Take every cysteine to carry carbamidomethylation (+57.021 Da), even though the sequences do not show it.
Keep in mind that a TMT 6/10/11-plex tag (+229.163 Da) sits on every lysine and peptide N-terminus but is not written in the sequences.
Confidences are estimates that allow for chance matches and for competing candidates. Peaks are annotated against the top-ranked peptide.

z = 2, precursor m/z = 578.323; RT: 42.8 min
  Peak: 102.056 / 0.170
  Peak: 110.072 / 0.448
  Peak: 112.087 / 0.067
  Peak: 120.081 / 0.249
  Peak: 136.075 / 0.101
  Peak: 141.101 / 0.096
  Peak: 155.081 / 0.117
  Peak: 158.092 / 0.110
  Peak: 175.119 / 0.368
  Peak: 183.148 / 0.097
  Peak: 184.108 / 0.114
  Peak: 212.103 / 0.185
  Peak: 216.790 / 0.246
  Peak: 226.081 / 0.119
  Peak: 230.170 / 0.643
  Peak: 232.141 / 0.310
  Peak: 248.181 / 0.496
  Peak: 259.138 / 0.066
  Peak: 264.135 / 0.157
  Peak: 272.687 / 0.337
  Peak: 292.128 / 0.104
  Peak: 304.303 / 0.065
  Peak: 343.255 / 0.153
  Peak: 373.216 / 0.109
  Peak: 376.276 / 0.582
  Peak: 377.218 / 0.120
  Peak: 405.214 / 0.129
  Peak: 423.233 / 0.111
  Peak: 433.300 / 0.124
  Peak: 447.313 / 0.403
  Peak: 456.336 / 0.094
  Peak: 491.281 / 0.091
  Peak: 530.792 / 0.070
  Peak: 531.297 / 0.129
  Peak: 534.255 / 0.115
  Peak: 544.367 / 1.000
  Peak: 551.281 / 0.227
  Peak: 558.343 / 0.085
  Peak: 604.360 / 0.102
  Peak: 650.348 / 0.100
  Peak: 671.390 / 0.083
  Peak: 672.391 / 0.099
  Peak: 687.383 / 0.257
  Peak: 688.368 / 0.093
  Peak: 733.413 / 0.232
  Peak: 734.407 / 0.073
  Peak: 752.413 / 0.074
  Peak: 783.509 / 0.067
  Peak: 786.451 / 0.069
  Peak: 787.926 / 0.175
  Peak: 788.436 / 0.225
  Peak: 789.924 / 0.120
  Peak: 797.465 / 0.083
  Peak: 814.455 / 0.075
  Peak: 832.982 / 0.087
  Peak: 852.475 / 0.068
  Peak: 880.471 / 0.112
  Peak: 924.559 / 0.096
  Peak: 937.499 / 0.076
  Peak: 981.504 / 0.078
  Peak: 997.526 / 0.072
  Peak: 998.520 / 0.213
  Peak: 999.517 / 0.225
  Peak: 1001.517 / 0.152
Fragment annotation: 230.170 = whole tag; 175.119 = y1; 120.081 = immonium F; 733.413 = b4; 102.056 = immonium E; 880.471 = b5; 423.233 = y3; 158.092 = y1-NH3; 604.360 = b3; 491.281 = b2; 852.475 = a5; 112.087 = immonium R-NH3; 259.138 = y2-NH3
Likeliest peptide: FNIEFTR [tentative, 45%]

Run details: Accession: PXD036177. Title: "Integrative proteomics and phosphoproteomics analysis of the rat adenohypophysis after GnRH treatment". The sample was prepared from Rattus norvegicus. The study asks how gonadotropin-releasing hormone (GnRH) stimulation changes protein abundance and protein phosphorylation in the rat adenohypophysis, in relation to FSH synthesis and secretion. Male rats received a GnRH analog (gonadorelin) or served as negative controls, three pooled replicates per group. Samples were TMT-labelled, combined, fractionated by high-pH HPLC and analysed for the proteome and an IMAC-enriched phosphoproteome. The sample: material: adenohypophysis; multiplexed conditions: negative control and GnRH (gonadorelin) treated. The digest was prepared with trypsin. Setup: Q Exactive HF, HCD.